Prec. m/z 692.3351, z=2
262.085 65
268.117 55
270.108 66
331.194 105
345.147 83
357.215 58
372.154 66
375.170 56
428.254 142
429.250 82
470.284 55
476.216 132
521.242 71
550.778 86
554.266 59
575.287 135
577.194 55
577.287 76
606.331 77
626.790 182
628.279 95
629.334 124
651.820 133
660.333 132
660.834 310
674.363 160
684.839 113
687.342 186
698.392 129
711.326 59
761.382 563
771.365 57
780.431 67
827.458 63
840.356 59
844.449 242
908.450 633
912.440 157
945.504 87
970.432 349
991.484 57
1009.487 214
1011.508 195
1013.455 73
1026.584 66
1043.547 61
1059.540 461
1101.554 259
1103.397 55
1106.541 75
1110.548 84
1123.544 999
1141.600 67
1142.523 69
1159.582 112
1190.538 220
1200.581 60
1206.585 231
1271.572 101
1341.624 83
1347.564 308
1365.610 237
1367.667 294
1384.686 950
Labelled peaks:
331.194 → y3
428.254 → y4
575.287 → y5
674.363 → y6
761.382 → y7
908.450 → y8
1009.487 → y9
1123.544 → y10
375.170 → b3
476.216 → b4
844.449 → y8-CH4SO
945.504 → y9-CH4SO
991.484 → y9-H2O
1059.540 → y10-CH4SO
1206.585 → y11-CH4SO
626.790 → y11-H2O++
660.333 → p-CH4SO++
Top candidate: IM(ox)NTFSVM(ox)PSPK
Conf.: 99%
Calculated monoisotopic mass: 1382.6574 Da | Bonds covered: 8 of 11 | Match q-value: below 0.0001 | Precursor neutral mass: 1382.656 Da | Order not fixed by the main ion series: I1-M2, S10-K12

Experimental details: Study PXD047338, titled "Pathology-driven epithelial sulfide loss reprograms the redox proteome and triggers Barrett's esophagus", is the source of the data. Taxon: Homo sapiens. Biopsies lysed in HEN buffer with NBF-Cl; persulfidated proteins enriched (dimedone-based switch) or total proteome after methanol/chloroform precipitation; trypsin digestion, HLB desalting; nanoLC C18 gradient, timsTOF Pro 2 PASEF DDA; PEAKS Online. Sample details: material: esophageal biopsy. Peptides were produced with trypsin as the protease. The instrument in this experiment was timsTOF Pro 2.